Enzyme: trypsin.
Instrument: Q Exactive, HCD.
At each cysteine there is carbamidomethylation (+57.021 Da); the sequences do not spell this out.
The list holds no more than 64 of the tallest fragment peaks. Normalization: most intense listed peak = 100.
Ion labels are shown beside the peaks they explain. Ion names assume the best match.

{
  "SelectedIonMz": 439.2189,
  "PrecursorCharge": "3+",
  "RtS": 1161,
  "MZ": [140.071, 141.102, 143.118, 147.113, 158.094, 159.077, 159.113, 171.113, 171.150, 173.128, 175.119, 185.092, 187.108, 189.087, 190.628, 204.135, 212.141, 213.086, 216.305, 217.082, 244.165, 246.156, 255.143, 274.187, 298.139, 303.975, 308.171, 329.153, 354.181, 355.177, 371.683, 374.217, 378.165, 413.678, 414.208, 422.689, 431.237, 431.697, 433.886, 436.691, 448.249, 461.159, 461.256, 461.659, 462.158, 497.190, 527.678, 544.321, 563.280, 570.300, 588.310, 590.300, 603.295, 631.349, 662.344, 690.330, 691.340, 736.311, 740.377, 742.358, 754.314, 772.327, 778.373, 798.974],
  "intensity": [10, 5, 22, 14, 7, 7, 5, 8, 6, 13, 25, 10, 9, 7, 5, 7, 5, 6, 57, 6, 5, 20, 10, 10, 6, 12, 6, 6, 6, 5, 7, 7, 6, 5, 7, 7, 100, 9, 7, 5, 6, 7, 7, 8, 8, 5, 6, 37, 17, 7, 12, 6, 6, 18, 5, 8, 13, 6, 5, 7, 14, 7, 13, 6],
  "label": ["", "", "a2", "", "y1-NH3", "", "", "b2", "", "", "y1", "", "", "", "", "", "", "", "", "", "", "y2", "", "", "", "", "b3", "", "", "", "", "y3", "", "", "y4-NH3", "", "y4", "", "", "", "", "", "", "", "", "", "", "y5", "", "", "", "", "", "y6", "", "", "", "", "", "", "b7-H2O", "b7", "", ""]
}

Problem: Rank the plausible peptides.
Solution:
1. VAHM(ox)ETSLGQAR [0.99]